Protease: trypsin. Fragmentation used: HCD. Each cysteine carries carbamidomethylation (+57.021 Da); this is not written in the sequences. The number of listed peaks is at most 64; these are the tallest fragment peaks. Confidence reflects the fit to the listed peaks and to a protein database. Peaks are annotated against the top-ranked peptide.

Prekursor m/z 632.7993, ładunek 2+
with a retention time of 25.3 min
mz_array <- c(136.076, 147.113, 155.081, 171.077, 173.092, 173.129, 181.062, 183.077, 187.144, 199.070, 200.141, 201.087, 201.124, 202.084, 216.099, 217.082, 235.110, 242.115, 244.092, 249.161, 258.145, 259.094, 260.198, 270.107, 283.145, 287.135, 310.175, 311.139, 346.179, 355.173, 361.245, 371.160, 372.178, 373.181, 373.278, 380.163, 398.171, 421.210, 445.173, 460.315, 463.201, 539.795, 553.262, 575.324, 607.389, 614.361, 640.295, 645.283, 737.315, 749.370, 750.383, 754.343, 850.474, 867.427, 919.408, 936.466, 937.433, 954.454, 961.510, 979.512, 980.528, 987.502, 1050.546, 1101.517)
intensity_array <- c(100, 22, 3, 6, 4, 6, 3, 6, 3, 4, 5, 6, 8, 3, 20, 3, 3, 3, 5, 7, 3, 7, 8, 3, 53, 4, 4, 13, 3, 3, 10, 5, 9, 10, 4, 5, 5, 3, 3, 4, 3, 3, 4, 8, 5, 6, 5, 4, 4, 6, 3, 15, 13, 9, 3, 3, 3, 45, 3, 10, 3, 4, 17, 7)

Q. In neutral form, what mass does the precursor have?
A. Multiplying (m/z − 1.00728) by 2 gives a neutral mass of 1263.584 Da.

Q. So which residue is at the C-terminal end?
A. Lysine [K].

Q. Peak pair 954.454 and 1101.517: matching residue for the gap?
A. A difference of 147.063 is observed; it matches phenylalanine (F), residue mass 147.068.

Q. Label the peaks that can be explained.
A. 147.113 y1 +K, 310.175 y2 +Y, 553.262 y4 +NE, 640.295 y5 +S, 754.343 y6 +N, 867.427 y7 +L, 954.454 y8 +S, 1101.517 y9 +F, 311.139 b2 +YF, 398.171 b3 +S, 421.210 y3-H2O, 737.315 y6-NH3, 937.433 y8-NH3, 380.163 b3-H2O, 283.145 a2, 173.129 internal SL-CO, 201.124 internal SL, 202.084 internal NS, 235.110 internal FS, 244.092 internal NE, 136.076 Y immonium

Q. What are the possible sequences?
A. YFSLNSNEYK
Certainty: almost certain, 99%
Also possible: n/a
Probably mixed in: TNAENEFVTIK/2 at m/z 633.32, with 216.099 b2, 260.198 y2, 287.135 b3, 361.245 y3, 460.315 y4, 979.512 y8, 1050.546 y9